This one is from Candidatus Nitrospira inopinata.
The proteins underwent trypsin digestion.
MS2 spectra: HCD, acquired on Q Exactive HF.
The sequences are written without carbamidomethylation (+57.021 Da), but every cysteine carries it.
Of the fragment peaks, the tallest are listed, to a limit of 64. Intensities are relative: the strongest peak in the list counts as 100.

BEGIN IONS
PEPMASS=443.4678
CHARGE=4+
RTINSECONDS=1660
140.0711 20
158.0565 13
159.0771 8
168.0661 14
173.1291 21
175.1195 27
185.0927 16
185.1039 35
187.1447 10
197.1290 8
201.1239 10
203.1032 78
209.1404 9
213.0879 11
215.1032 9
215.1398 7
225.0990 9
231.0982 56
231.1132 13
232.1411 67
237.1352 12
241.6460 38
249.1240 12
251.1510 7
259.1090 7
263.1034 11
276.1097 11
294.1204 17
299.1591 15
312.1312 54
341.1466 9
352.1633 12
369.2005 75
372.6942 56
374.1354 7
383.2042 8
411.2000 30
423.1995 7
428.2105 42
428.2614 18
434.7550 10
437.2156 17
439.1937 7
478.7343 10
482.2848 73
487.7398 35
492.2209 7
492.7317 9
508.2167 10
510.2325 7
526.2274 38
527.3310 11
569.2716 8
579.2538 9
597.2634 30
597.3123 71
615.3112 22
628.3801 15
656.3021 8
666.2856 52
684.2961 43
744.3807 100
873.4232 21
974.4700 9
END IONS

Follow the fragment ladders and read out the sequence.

Precursor neutral mass is 1769.842 Da (m/z 443.4678, charge state 4+).

y series, C-terminal end first, starting from the mass of water plus a proton (19.018):
y1 175.1195: +156.1017 = R
y2 232.1411: +57.0216 = G
y3 369.2005: +137.0594 = H
y4 482.2848: +113.0843 = L/I
y5 597.3123: +115.0275 = D
y6 744.3807: +147.0684 = F
y7 873.4232: +129.0425 = E
y8 974.4700: +101.0468 = T
From the last y ion up to MH+: 796.38 = a gap of unknown composition

b series | from N-terminus | start H+ (1.007):
b ion 312.1312: +311.1239 = a gap of unknown composition
b ion 411.2000: +99.0688 = V
b ion 526.2274: +115.0274 = D
b ion 597.2634: +71.0360 = A
b ion 684.2961: +87.0327 = S

Across the two ladders, b 684.2961 to the complement of y 974.4700: 113.09 = L/I

So far the sequence reads <311.1239>VDASLTEFDLHGR, with masses in place of the unread parts. Leu and Ile weigh the same, so both are written L.

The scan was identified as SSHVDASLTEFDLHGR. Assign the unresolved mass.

SSH accounts for the 311.1239 gap (calc. 311.123).
The peptide's calculated mass is 1769.833 Da.

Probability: 0.99
Interpreted peaks: 744.3807 -> y6, 203.1032 -> internal-TE-CO, 369.2005 -> y3, 482.2848 -> y4, 597.3123 -> y5, 232.1411 -> y2, 372.6942 -> y6++, 231.0982 -> internal-TE, 312.1312 -> b3, 666.2856 -> b7-H2O, 684.2961 -> b7, 428.2105 -> y7-H2O++, 241.6460 -> y4++, 526.2274 -> b5, 185.1039 -> y3++, 487.7398 -> y8++, 411.2000 -> b4, 597.2634 -> b6, 175.1195 -> y1, 173.1291 -> internal-SL-CO, 873.4232 -> y7, 294.1204 -> b3-H2O, 437.2156 -> y7++, 299.1591 -> y5++, 352.1633 -> internal-HVD, 237.1352 -> internal-HV, 263.1034 -> internal-FD, 213.0879 -> internal-TE-H2O, 201.1239 -> internal-SL, 478.7343 -> y8-H2O++, 508.2167 -> b5-H2O, 187.1447 -> internal-LT-CO, 225.0990 -> internal-SH, 215.1032 -> internal-VD, 974.4700 -> y8, 579.2538 -> b6-H2O, 209.1404 -> internal-HV-CO, 383.2042 -> a4, 656.3021 -> a7, 159.0771 -> internal-AS, 569.2716 -> a6, 197.1290 -> internal-LT-H2O, 251.1510 -> internal-LH, 215.1398 -> internal-LT, 439.1937 -> internal-SHVD, 423.1995 -> internal-HVDA